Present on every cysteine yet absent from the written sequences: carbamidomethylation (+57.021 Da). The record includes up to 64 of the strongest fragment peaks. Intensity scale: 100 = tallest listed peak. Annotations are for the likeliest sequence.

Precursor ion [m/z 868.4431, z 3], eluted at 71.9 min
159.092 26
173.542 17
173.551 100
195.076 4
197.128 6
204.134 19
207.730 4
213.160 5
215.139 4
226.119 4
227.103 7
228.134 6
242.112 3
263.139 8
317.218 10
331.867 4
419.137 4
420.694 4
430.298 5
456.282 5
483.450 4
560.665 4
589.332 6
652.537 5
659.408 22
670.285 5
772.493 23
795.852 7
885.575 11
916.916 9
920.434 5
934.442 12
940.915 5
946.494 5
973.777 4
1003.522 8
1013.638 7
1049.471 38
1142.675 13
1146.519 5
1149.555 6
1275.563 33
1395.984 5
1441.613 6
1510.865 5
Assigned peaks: y2 +GK 204.13 | y3 +L 317.22 | y4 +L 430.30 | y6 +TQ 659.41 | y7 +I 772.49 | y8 +L 885.58 | y9 +Q 1013.64 | y10 +E 1142.68 | b7 934.44 | b8 +D 1049.47 | b9 +P 1146.52 | b10 +E 1275.56 | b12^2+ +WE 795.85 | a2 215.14 | int PE 227.10 | int QLIT 456.28 | int PEWEQ 670.29 | imm(W) 159.09
ID: ELRVCFEDPEWEQLITQLLGK [near certain, 99%]
Mass error: -1.0 ppm
Bond coverage: 12 of 20
Protein match: Myb-binding protein 1A (Mybbp1a, Q7TPV4)
Residues: 1039-1059
Taxon: Mus musculus
Neutral mass: 2602.307 Da
Residues the ladder does not order: E1-E7, T16-Q17, G20-K21

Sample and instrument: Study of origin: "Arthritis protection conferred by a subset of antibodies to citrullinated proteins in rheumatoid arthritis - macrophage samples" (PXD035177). In terms of species, the sample is from Mus musculus. The sample: material: macrophage protein extract; treatment: LPS stimulation overnight; dose: 500 ng/ml LPS; extract: immunoprecipitation with biotinylated monoclonal antibody. Digested with trypsin. Peptides were fragmented with HCD and the spectra were recorded on Orbitrap Fusion Lumos.